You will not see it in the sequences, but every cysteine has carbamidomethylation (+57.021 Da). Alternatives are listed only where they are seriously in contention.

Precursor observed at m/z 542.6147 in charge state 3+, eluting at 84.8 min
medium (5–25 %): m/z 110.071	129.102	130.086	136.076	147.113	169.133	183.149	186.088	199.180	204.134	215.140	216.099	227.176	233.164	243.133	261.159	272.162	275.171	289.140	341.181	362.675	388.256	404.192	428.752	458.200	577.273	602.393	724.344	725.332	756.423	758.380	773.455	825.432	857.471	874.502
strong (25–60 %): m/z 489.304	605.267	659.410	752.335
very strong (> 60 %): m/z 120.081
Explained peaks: 120.081 -> imm F, 605.267 -> b5, 489.304 -> y5, 752.335 -> b6, 659.410 -> y7, 275.171 -> y3, 577.273 -> a5, 773.455 -> y8, 724.344 -> a6, 388.256 -> y4, 147.113 -> y1, 129.102 -> y1-H2O, 215.140 -> internal LT, 857.471 -> y9-NH3, 130.086 -> y1-NH3, 458.200 -> b4, 756.423 -> y8-NH3, 874.502 -> y9, 602.393 -> y6, 216.099 -> internal TN, 428.752 -> y9-H2O²⁺, 272.162 -> internal GLT
Assignment: DREGFFTNGLTLGAK (0.99)
Mods: none | Calculated mass: 1624.8209 Da | Matched intensity: 75% | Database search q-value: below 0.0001 | Precursor neutral mass: 1624.822 Da

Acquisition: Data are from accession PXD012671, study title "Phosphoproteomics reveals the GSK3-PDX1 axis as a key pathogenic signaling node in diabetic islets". The study covers Homo sapiens and Mus musculus. Recorded for this sample: material: pancreatic islets. enzyme=trypsin. The instrument was Q Exactive, and the fragmentation method was HCD.